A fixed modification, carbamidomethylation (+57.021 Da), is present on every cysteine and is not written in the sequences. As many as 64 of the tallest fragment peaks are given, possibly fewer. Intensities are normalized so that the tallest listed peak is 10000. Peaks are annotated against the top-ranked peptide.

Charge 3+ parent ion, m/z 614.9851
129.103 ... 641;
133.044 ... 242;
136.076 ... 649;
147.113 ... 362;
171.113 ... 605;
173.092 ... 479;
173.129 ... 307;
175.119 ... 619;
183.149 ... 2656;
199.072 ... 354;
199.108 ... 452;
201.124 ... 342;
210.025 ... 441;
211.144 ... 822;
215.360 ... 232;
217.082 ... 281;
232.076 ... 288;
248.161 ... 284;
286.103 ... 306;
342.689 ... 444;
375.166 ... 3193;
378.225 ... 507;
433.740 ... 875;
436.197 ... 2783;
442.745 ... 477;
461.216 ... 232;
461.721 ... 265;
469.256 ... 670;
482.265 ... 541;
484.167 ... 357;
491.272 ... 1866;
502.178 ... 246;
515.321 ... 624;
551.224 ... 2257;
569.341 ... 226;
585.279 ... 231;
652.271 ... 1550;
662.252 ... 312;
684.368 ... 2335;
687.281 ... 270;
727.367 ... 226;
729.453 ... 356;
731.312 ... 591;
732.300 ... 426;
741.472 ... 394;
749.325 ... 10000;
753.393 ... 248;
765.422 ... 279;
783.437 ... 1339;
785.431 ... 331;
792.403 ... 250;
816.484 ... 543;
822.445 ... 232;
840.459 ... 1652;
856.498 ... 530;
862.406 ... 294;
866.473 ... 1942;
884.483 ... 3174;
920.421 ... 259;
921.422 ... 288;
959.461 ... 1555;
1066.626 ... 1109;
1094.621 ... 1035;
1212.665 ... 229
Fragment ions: 749.325 (y6) | 375.166 (y6^2) | 884.483 (b8) | 436.197 (y3) | 183.149 (int PI-CO) | 684.368 (b6) | 551.224 (y4) | 866.473 (b8-H2O) | 491.272 (b9^2) | 959.461 (y8) | 652.271 (y5) | 783.437 (b7) | 1066.626 (a10) | 1094.621 (b10) | 433.740 (b8-H2O^2) | 211.144 (int PI) | 175.119 (y1) | 171.113 (b2) | 731.312 (y6-H2O) | 482.265 (b9-H2O^2) | 442.745 (b8^2) | 199.108 (int TP) | 342.689 (b6^2) | 732.300 (y6-NH3) | 199.072 (int TD-H2O) | 201.124 (int VT) | 173.129 (int VT-CO) | 862.406 (y7) | 217.082 (int TD) | 765.422 (b7-H2O) | 133.044 (imm. C(cam)) | 569.341 (b5)
Peptide call: IGRIEDVTPIPTDCTR (99%)
Modifications: only the fixed ones; Monoisotopic mass: 1841.9305 Da; Error: +1.6 ppm; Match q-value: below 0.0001; From protein: 40S ribosomal protein S14 (Esi_0035_0030, D7FYS4); Stretches of unproven order: I1-G2, R3-E5, C14-T15

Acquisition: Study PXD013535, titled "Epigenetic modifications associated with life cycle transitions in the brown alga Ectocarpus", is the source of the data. Source organism: Ectocarpus siliculosus. Sample details: strain: Ec32; material: histones from isolated nuclei; extract: acid-extracted histones, SDS-PAGE gel band, protease digest. Digestion was done with trypsin. Fragmentation: HCD; instrument: Q Exactive HF-X.